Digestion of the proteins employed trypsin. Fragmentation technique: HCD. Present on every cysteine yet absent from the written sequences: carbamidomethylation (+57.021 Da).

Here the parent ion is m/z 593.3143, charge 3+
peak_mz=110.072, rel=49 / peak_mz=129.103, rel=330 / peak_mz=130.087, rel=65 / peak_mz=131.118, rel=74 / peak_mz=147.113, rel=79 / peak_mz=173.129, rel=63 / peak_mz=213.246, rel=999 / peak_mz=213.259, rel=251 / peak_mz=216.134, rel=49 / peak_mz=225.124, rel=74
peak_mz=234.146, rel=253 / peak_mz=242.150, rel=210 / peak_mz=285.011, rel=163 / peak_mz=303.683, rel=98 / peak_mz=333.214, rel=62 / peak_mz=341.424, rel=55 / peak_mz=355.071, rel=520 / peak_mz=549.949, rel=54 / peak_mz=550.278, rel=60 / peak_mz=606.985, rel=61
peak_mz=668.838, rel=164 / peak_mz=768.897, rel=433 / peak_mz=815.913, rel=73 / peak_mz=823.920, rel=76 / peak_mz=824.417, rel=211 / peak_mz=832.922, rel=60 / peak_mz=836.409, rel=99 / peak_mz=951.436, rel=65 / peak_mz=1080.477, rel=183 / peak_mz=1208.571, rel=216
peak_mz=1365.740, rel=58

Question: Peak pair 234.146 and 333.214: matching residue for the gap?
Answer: The gap equals 99.068 and corresponds to valine (V), which has a residue mass of 99.068.

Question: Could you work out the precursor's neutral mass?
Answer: From (m/z − 1.00728) × 3 we get 1776.921 Da.

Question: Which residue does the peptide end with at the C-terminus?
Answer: Residue: lysine (K).

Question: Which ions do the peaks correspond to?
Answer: 147.113 y1 +K, 234.146 y2 +S, 333.214 y3 +V, 836.409 y8, 951.436 y9 +D, 1080.477 y10 +E, 1208.571 y11 +K, 668.838 y12++ +K, 768.897 y14++ +SI, 832.922 y15++ +Q, 242.150 b2 +IQ, 129.103 y1-H2O, 130.087 y1-NH3, 216.134 y2-H2O, 823.920 y15-H2O++, 824.417 y15-NH3++, 225.124 b2-NH3, 550.278 b10-NH3++

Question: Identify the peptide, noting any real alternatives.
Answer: IQSIKKEDSSNSQVSK
Confidence in the match: confident, 99%

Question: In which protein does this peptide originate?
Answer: EF-hand calcium-binding domain-containing protein 14 (EFCAB14, O75071, Homo sapiens), residues 354 to 369.